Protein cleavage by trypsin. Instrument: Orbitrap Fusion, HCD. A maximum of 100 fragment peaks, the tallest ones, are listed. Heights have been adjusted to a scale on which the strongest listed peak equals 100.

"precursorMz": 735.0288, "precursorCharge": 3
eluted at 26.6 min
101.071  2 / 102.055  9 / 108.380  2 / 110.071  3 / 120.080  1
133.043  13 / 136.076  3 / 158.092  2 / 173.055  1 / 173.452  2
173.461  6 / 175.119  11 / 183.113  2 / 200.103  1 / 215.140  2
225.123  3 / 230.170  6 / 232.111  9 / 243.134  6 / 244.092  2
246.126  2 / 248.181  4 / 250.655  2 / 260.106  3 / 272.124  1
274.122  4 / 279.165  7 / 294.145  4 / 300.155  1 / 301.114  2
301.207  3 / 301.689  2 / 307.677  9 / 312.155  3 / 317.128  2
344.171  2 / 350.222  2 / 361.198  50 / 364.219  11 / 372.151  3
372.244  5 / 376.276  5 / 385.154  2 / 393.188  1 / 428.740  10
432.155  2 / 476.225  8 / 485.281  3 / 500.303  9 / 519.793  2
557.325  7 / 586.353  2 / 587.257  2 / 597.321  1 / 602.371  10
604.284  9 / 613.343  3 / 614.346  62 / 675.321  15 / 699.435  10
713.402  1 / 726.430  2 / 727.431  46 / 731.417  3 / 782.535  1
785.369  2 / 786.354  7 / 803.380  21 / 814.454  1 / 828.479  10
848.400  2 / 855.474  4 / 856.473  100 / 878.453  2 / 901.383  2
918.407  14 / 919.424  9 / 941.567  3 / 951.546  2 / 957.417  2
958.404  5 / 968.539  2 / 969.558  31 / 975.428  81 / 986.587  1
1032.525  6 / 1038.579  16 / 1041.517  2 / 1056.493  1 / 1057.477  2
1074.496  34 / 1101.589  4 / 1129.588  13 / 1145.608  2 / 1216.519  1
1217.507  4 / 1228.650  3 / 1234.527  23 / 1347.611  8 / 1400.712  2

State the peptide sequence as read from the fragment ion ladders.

Precursor: m/z 735.0288; charge: 3+; neutral mass: 2202.065 Da.

The y series goes from the C-terminus, and its starting value is water plus a proton (19.018):
y1 175.119: +156.101 = R
y2 361.198: +186.079 = W
y3 476.225: +115.027 = D
y4 604.284: +128.059 = Q
y5 675.321: +71.037 = A
y6 803.380: +128.059 = Q
y7 918.407: +115.027 = D
y8 975.428: +57.021 = G
y9 1074.496: +99.068 = V
y10 1234.527: +160.031 = C(+57.02)
y11 1347.611: +113.084 = L/I
Mass difference, last y ion to MH+: 855.46 = an open gap

The b ladder begins at 1.007 (a proton) and is read from the N-terminus:
b1 301.207: +300.200 = A with the terminal +229.16
b2 372.244: +71.037 = A
b3 500.303: +128.059 = Q
b4 557.325: +57.022 = G
b5 614.346: +57.021 = G
b6 727.431: +113.085 = L/I
b7 856.473: +129.042 = E
b8 969.558: +113.085 = L/I
b9 1129.588: +160.030 = C(+57.02)
b10 1228.650: +99.062 = V
b12 1400.712: +172.062 = maybe D + G; order not shown

So the match is [TMT6plex]-AAQGGLELC[Carbamidomethyl]VGDQAQDWR, and its mass works out to 2202.069 Da. The ladders do not distinguish L from I.

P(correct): 99%
Fragment ions:
856.473 b7
975.428 y8
614.346 b5
361.198 y2
727.431 b6
1074.496 y9
969.558 b8
1234.527 y10
803.380 y6
675.321 y5
918.407 y7
133.043 immonium C(cam)
1129.588 b9
175.119 y1
699.435 a6
828.479 a7
500.303 b3
102.055 immonium E
604.284 y4
232.111 C[Carbamidomethyl]V-28 internal
476.225 y3
1347.611 y11
786.354 y6-17
557.325 b4
230.170 intact tag
243.134 LE internal
958.404 y8-17
372.244 b2
274.122 LC[Carbamidomethyl] internal
1101.589 a9
1217.507 y10-17
225.123 LE-18 internal
941.567 a8
1228.650 b10
260.106 C[Carbamidomethyl]V internal
301.207 b1
372.151 GDQA internal
432.155 C[Carbamidomethyl]VGD internal
301.114 GDQ internal
215.140 LE-28 internal
244.092 DQ internal
1400.712 b12
101.071 immonium Q
957.417 y8-18
317.128 C[Carbamidomethyl]VG internal
344.171 y2-17
587.257 y4-17
785.369 y6-18
1057.477 y9-17
158.092 y1-17
246.126 LC[Carbamidomethyl]-28 internal
901.383 y7-17
586.353 a5
951.546 b8-18
1216.519 y10-18
597.321 b5-17
300.155 GLE internal
272.124 VGD internal
393.188 y6-18^2+
173.055 GD internal
200.103 AQ internal
1056.493 y9-18